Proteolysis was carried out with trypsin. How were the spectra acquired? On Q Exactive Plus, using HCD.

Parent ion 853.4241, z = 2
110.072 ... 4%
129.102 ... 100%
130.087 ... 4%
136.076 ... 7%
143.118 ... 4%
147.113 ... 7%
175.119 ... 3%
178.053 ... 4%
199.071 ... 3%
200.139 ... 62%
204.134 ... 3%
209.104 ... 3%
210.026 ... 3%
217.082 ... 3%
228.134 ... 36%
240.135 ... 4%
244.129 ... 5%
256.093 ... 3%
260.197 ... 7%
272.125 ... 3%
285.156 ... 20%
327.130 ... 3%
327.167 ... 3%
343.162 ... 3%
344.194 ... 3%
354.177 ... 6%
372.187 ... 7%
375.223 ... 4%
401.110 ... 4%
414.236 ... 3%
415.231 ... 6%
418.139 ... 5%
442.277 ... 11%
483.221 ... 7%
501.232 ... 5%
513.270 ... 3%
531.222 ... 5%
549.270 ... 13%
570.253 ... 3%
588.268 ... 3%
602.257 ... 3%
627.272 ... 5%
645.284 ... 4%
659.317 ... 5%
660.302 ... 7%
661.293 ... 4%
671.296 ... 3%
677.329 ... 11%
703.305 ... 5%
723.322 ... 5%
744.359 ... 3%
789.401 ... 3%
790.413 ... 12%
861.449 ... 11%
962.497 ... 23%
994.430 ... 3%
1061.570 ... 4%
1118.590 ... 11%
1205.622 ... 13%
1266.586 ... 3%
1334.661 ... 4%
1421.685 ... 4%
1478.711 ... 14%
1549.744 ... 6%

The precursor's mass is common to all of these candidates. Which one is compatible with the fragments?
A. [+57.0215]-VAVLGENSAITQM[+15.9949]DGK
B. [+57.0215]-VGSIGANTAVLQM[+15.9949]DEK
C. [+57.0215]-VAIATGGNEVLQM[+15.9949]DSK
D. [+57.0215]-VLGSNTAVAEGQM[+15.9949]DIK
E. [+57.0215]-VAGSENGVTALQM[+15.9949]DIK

The answer is [+57.0215]-VAGSENGVTALQM[+15.9949]DIK, option E. Matching b and y ions: 6 for A, 3 for B, 4 for C, 5 for D and 12 for E.

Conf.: strong
Interpreted peaks:
  147.113 y1
  260.197 y2
  375.223 y3
  1205.622 y11
  1334.661 y12
  1421.685 y13
  1478.711 y14
  1549.744 y15
  228.134 b2
  285.156 b3
  372.187 b4
  501.232 b5
  130.087 y1-NH3
  659.317 y12-NH3++
  354.177 b4-H2O
  483.221 b5-H2O
  129.102 a1
  200.139 a2
  344.194 a4
  199.071 internal SE-H2O
  217.082 internal SE
  414.236 internal TALQ